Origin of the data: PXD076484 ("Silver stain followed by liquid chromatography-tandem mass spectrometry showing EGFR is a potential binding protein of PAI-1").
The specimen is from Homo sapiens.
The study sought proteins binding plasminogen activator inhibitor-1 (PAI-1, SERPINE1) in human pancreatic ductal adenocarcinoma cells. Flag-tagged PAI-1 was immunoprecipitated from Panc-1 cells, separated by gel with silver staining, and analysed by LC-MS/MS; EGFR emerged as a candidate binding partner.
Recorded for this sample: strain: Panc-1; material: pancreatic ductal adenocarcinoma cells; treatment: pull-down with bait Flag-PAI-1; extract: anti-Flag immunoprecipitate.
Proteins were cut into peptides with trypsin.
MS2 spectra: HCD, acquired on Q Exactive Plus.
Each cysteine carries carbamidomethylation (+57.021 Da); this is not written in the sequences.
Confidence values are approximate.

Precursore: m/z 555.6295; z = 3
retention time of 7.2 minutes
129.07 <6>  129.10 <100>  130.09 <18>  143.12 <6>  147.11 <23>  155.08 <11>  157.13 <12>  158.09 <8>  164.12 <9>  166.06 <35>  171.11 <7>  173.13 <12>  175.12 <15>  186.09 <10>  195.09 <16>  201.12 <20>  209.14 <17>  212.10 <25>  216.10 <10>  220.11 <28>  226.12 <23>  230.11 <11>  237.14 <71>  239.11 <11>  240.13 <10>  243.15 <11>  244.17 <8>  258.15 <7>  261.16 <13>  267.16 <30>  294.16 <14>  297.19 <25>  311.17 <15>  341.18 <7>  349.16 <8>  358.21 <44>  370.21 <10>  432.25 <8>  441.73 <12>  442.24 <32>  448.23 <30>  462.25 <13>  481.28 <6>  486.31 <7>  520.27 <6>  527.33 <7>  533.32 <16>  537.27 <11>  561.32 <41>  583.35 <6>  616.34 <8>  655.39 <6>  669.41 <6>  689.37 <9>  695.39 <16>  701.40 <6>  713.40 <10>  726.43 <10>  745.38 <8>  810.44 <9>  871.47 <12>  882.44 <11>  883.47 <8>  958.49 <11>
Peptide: QTPELTLHEIVCPK (confidence 90%)
Modifications: only the fixed ones
Formula: C73H121N19O23S
Monoisotopic mass: 1663.8603 Da
Error: +3.8 ppm
Matched intensity: 22%
Backbone bonds with an ion: 6 of 13
Protein match: ADAM DEC1 (ADAMDEC1, O15204)
Species: Homo sapiens
Measured neutral mass: 1663.867 Da
Matched peaks:
y(1) 147.11
y(2) 244.17
y(5) 616.34
y(6) 745.38
y(7) 882.44
y(7)++ 441.73
b(2) 230.11
y(1)-H2O 129.10
y(1)-NH3 130.09
b(2)-H2O 212.10